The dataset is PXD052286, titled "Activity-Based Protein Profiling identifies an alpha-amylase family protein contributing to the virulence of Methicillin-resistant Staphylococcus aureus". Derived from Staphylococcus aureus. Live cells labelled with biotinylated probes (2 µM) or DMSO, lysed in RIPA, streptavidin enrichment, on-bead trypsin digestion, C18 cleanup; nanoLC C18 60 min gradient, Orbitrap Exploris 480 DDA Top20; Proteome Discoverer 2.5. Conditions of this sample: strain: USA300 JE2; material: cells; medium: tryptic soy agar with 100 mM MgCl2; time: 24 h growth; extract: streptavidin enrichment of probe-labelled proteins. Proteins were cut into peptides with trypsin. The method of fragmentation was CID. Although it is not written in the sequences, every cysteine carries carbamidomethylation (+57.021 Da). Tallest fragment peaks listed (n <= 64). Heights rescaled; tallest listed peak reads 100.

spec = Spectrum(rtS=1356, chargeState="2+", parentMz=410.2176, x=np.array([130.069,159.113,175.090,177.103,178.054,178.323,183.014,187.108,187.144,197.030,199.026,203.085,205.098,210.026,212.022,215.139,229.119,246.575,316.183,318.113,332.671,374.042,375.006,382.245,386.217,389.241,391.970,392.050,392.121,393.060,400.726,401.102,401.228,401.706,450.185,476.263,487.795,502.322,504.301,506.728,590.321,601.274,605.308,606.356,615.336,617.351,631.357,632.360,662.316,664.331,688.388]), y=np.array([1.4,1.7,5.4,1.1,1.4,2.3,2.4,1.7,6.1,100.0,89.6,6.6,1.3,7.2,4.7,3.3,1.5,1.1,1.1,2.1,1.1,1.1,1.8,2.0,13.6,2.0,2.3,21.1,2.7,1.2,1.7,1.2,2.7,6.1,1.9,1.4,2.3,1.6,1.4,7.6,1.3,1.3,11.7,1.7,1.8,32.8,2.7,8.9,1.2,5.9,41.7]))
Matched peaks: [(389.24, "y3"), (502.32, "y4"), (617.35, "y5"), (688.39, "y6"), (203.09, "b2"), (318.11, "b3"), (175.09, "a2"), (401.71, "prec-NH3^2+")]
Suggested sequence: MADLLEK
Match probability: 0.90
Mods: none
Chemical formula: C35H62N8O12S
Calculated monoisotopic mass: 818.4208 Da
Precursor mass error: -0.2 ppm
Backbone bonds with an ion: 4 of 6
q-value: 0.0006
Source protein: Adenylosuccinate synthetase (purA, P65884)
Location: 147-153
Species: Staphylococcus aureus
Measured neutral mass: 818.421 Da
Stretches of unproven order: L5-K7